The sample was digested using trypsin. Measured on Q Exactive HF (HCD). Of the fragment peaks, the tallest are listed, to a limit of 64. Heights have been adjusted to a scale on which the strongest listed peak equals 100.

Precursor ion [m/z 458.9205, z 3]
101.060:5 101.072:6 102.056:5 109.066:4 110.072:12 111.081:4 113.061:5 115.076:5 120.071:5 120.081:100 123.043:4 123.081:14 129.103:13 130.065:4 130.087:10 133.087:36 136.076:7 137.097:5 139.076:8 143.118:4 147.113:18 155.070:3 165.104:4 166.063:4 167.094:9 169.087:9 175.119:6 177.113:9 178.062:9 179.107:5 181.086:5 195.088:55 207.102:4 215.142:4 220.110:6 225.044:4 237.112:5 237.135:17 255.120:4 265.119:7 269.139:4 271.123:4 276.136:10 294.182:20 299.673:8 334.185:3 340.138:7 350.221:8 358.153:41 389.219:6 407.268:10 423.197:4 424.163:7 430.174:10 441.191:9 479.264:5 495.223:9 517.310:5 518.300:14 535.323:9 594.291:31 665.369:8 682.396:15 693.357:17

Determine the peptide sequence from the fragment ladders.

The precursor sits at m/z 458.9205 with charge 3+, so the neutral mass is 1373.740 Da.

y fragments, read from the C-terminus, starting with one water and one proton (19.018):
y1 147.113: +128.095 = K
y2 294.182: +147.069 = F
y3 407.268: +113.086 = L/I
y4 535.323: +128.055 = Q
y5 682.396: +147.073 = F
MH+ minus the last y ion: 692.35 = an unread stretch

b series, N-terminal end first, starting from the mass of a proton (1.007):
b2 237.135: +236.128 = a gap that fits H + V (order open)
b3 350.221: +113.086 = L/I
b4 479.264: +129.043 = E
b5 594.291: +115.027 = D
b6 693.357: +99.066 = V

What the steps support is (236.128 Da)LEDVFQLFK; they leave the rest open. L stands for leucine or isoleucine, which have the same mass.

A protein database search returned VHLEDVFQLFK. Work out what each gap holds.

236.128 = VH (calculated 236.127)
Total: 1373.734 Da calculated, 1373.740 Da from the precursor.

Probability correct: 0.99
Marked peaks: y1 = 147.11; y2 = 294.18; y3 = 407.27; y4 = 535.32; y5 = 682.40; b2 = 237.14; b3 = 350.22; b4 = 479.26; b5 = 594.29; b6 = 693.36; y1-18 = 129.10; y1-17 = 130.09; y4-17 = 518.30; y5-17 = 665.37; int(FQ) = 276.14; int(FQL) = 389.22; int(HLED) = 495.22; imm. Q = 101.07; imm. E = 102.06; imm. H = 110.07; imm. F = 120.08